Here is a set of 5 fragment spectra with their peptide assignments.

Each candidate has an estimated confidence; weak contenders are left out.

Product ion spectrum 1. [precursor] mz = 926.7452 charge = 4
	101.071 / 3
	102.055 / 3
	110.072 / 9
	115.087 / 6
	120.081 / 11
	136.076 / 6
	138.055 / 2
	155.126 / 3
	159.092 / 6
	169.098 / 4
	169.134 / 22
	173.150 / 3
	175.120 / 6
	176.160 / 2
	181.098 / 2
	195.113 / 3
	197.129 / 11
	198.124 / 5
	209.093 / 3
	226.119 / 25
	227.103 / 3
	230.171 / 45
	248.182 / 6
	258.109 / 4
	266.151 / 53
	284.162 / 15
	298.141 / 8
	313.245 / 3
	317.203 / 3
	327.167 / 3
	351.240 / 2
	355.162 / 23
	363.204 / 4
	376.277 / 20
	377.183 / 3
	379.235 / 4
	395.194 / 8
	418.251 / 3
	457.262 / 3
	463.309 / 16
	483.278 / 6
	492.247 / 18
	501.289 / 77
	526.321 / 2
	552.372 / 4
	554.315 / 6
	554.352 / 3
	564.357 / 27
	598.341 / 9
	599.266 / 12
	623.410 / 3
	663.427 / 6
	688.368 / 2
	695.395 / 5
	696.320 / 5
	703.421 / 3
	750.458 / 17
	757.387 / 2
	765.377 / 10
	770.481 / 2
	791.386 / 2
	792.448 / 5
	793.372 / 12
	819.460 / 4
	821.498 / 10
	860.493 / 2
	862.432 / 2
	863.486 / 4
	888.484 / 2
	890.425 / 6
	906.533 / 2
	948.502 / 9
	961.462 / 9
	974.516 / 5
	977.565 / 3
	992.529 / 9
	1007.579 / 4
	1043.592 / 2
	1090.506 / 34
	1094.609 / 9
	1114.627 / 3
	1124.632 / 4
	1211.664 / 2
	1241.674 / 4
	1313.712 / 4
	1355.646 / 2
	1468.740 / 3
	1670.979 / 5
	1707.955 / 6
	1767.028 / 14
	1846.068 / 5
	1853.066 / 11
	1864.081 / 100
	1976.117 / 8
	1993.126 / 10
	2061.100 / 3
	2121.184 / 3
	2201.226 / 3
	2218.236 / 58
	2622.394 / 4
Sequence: (+229.16)-STT(+79.97)PPPAEPVSLPQEPPK(+229.16)AFSWASVTSK(+229.16)
Probability correct: 95%
Competing matches: nothing close
Interpreted peaks:
101.071  Imm-Q
102.055  Imm-E
120.081  Imm-F
159.092  Imm-W
169.098  internal PA
169.134  internal PV-CO
195.113  internal PP
197.129  internal PV
198.124  internal PQ-CO
209.093  internal EP-H2O
226.119  internal PQ
227.103  internal EP
230.171  tag ion
258.109  internal QE
266.151  internal PPA
284.162  internal PVS
298.141  internal PAE
317.203  b1
355.162  internal PQE
363.204  internal PPPA
376.277  y1
395.194  internal PPAE
418.251  b2
463.309  y2
492.247  internal PPPAE
501.289  b3-H3PO4
552.372  internal PPK(+229.16)
564.357  y3
598.341  b4-H3PO4
599.266  b3
623.410  internal PPK(+229.16)A
663.427  y4
695.395  b5-H3PO4
696.320  b4
750.458  y5
765.377  a5
770.481  internal PPK(+229.16)AF
792.448  b6-H3PO4
793.372  b5
821.498  y6
862.432  a6
863.486  b7-H3PO4
890.425  b6
906.533  internal PQEPPK(+229.16)
961.462  b7
992.529  b8-H3PO4
1007.579  y7
1090.506  b8
1094.609  y8
1241.674  y9
1355.646  b11-H2O
1468.740  b12-H2O
1767.028  y12
1846.068  y13-H2O
1864.081  y13
1993.126  y14
2121.184  y15
2201.226  y16-NH3
2218.236  y16

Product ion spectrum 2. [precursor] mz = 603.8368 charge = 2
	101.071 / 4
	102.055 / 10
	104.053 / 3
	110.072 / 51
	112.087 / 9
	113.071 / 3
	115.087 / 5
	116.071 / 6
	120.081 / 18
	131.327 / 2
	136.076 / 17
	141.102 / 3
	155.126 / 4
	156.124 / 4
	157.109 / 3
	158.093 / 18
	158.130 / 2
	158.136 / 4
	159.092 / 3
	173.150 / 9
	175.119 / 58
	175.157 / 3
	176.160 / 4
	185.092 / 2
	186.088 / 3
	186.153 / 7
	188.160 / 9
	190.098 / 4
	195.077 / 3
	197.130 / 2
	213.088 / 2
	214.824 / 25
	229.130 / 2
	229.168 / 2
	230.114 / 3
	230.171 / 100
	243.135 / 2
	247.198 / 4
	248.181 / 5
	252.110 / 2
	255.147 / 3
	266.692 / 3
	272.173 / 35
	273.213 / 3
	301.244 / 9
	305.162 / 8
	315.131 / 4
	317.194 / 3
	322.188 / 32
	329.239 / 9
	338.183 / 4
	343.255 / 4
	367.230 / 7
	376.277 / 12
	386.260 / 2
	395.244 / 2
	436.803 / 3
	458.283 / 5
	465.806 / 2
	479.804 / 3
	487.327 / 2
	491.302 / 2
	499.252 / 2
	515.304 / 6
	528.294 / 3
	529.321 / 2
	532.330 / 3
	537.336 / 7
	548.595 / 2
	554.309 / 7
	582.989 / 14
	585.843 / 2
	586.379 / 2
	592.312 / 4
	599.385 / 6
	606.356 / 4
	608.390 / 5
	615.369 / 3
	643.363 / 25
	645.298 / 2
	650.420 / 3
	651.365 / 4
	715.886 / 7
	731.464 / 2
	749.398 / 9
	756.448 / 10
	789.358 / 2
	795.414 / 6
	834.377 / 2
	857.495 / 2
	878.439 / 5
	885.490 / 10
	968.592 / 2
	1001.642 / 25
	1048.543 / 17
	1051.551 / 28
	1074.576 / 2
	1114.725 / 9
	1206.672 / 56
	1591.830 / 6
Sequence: (+229.16)-VEGQLEFR
Probability correct: 99%
Competing matches: nothing close
Interpreted peaks:
101.071  Imm-Q
102.055  Imm-E
112.087  Imm-R-NH3
120.081  Imm-F
157.109  y1-H2O
158.093  y1-NH3
175.119  y1
230.171  tag ion
301.244  a1
305.162  y2-NH3
315.131  internal EGQ
322.188  y2
329.239  b1
458.283  b2
515.304  b3
615.369  a4
643.363  b4
749.398  y6
756.448  b5
857.495  a6
878.439  y7
885.490  b6
1206.672  precursor

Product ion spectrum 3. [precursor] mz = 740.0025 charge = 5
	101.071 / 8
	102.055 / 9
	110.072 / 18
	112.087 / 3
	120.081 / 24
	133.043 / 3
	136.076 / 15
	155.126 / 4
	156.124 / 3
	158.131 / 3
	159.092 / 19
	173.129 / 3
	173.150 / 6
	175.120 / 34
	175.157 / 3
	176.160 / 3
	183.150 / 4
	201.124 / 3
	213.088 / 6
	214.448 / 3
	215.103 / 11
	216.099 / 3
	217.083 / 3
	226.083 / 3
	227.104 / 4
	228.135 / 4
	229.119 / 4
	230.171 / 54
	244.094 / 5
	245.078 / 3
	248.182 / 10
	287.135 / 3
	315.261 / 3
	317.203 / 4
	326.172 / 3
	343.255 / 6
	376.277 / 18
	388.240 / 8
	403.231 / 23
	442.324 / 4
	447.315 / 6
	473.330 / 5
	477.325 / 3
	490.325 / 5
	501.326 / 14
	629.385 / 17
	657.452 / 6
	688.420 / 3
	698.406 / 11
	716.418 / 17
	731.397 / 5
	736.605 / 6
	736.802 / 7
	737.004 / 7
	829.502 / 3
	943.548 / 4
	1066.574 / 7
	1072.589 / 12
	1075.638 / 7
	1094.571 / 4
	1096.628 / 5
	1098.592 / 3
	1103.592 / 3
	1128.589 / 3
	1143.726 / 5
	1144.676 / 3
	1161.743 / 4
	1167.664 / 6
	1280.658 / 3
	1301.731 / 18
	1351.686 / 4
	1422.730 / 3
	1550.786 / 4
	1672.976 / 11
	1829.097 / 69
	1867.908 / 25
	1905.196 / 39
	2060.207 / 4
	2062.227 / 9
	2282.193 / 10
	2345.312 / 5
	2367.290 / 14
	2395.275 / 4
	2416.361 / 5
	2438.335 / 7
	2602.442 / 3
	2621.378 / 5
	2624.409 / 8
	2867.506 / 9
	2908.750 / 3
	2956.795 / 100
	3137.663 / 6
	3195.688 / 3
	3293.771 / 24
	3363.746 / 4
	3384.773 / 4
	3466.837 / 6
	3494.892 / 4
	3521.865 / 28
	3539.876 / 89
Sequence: (+229.16)-SALQSINEWAAQTTDGK(+229.16)LPEVTK(+229.16)DVER plus a sodium ion in place of a proton (+21.982 Da), site not determined
Probability correct: 90%
Competing matches: nothing close
Interpreted peaks:
101.071  Imm-Q
102.055  Imm-E
112.087  Imm-R-NH3
159.092  Imm-W
175.120  y1
230.171  tag ion
287.135  y2-NH3
317.203  b1
326.172  internal PEV
388.240  b2
403.231  y3
473.330  a3
501.326  b3
629.385  b4
688.420  a5
698.406  b5-H2O
716.418  b5
736.605  precursor-NH3^5+
736.802  precursor-NH3^5+ iso1
737.004  precursor-NH3^5+ iso2
829.502  b6
943.548  b7
1066.574  a8
1075.638  y7
1094.571  b8
1098.592  b24^3+
1103.592  y25^3+
1280.658  b9
1301.731  y9
1351.686  b10
1422.730  b11
1550.786  b12
1829.097  y12
1867.908  b15
2282.193  b17
2345.312  y17
2367.290  a18
2395.275  b18
2416.361  y18
2602.442  y19
2621.378  b20
2867.506  y21
3195.688  y24
3293.771  b24
3521.865  b26

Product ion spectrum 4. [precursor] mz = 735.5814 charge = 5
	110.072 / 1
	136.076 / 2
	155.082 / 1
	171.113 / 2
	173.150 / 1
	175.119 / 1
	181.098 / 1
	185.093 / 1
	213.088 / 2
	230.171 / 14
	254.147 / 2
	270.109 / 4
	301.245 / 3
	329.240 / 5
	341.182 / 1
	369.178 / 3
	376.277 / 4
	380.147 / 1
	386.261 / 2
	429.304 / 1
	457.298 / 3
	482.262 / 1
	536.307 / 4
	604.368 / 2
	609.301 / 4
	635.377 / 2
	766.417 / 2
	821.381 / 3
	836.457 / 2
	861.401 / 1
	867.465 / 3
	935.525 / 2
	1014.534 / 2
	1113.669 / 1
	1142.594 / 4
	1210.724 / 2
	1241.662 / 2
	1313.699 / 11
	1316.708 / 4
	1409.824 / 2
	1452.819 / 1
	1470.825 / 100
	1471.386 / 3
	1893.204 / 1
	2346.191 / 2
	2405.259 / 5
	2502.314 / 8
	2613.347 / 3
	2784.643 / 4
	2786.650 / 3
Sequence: DPGVITYDLPTPPGEK(+229.16)K(+229.16)DVSGPMPDSYSPR
Probability correct: 90%
Competing matches: nothing close
Interpreted peaks:
136.076  Imm-Y
175.119  y1
185.093  a2
213.088  b2
230.171  tag ion
270.109  b3
341.182  a4
369.178  b4
482.262  b5
609.301  y5
821.381  y7
861.401  b8
2405.259  y18
2502.314  y19

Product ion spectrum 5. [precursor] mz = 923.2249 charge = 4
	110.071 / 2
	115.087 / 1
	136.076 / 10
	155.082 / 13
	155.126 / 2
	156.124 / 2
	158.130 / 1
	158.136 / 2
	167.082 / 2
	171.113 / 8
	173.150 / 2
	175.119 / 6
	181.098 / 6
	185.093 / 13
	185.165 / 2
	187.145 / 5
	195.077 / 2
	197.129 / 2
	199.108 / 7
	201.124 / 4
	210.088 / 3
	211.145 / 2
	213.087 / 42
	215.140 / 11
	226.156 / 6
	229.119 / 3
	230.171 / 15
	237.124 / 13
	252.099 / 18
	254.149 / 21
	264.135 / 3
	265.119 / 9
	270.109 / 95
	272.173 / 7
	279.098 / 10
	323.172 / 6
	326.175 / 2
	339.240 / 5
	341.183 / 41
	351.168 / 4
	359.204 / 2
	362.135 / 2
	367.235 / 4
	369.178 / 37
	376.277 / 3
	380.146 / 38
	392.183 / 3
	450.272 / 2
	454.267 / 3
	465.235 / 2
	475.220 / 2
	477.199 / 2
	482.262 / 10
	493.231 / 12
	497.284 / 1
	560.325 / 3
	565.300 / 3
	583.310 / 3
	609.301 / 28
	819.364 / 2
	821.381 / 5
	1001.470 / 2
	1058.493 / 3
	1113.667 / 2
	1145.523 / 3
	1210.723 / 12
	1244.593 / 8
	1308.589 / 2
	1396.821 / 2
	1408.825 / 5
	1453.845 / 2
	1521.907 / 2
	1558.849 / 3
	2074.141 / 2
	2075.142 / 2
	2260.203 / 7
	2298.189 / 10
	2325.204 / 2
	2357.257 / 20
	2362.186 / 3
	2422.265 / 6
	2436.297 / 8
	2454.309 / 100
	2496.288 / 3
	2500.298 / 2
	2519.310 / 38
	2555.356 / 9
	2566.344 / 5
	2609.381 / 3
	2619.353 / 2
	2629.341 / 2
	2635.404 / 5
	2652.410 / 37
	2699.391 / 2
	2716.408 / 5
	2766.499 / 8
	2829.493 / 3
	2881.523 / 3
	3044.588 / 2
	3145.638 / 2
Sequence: DPGVITYDLPTPPGEK(+229.16)K(+229.16)DVSGPM(+15.99)PDSYSPR
Probability correct: 90%
Competing matches: nothing close
Interpreted peaks:
136.076  Imm-Y
175.119  y1
185.093  a2
195.077  b2-H2O
213.087  b2
230.171  tag ion
252.099  b3-H2O
254.149  internal PGV
270.109  b3
272.173  y2
341.183  a4
351.168  b4-H2O
359.204  y3
362.135  internal TYD-H2O
367.235  internal PGVI
369.178  b4
380.146  internal TYD
392.183  internal YDL
454.267  a5
482.262  b5
493.231  internal ITYD
565.300  b6-H2O
583.310  b6
609.301  y5
821.381  y7
1001.470  y9-CH4SO
1058.493  y10-CH4SO
1113.667  internal PGEK(+229.16)K(+229.16)D
1145.523  y11-CH4SO
1244.593  y12-CH4SO
1308.589  y12
2074.141  y15-CH4SO
2075.142  y15-CH4SO iso1
2260.203  y17-CH4SO
2357.257  y18-CH4SO
2454.309  y19-CH4SO
2500.298  y19-H2O
2555.356  y20-CH4SO
2619.353  y20
2652.410  y21-CH4SO
2699.391  y21-NH3
2716.408  y21
2829.493  y22

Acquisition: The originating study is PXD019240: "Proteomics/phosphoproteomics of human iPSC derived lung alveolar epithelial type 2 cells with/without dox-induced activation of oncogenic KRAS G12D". Derived from Homo sapiens. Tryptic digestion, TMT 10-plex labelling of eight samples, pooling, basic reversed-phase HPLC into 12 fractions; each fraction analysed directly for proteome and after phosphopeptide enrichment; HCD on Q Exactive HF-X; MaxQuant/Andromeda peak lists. Digestion was done with trypsin. Instrument used: Q Exactive HF-X. Fragments with a clear isotope pattern were recalculated as singly charged ions.